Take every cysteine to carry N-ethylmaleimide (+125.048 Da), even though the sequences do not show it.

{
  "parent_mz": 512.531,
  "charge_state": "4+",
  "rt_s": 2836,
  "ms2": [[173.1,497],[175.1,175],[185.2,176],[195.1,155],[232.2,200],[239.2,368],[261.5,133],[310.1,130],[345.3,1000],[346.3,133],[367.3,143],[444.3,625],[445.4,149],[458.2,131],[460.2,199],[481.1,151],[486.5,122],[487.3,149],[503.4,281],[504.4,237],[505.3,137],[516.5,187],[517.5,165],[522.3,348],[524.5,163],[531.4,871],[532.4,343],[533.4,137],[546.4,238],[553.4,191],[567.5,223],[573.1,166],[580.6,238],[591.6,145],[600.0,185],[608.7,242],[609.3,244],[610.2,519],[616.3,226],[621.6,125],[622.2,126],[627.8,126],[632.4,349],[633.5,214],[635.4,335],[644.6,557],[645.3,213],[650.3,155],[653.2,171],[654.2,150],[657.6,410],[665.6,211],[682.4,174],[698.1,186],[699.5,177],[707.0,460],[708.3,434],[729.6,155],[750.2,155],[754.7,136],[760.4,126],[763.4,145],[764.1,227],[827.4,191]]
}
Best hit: [+42.0106]-ITHQIVDRPGQQTSVIGR
Confidence: 80%
Explained peaks: 173.1 (y3++), 175.1 (y1), 232.2 (y2), 239.2 (b2-H2O), 345.3 (y3), 444.3 (y4), 445.4 (y4 13C), 522.3 (b4), 531.4 (y5), 532.4 (y5 13C), 580.6 (b10++), 600.0 (y11++), 632.4 (y6), 635.4 (b5), 644.6 (b11++), 657.6 (y12++), 707.0 (y13++), 708.3 (b12++), 760.4 (y7), 763.4 (y14++), 827.4 (y15++)

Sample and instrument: Species listed for the study: Homo sapiens and Mus musculus. Conditions of this sample: extract: in-gel tryptic digest. Protease for the digest: trypsin. The spectra come from Orbitrap Fusion Lumos, and fragmentation was by HCD. Fragment tolerance: 0.5 m/z.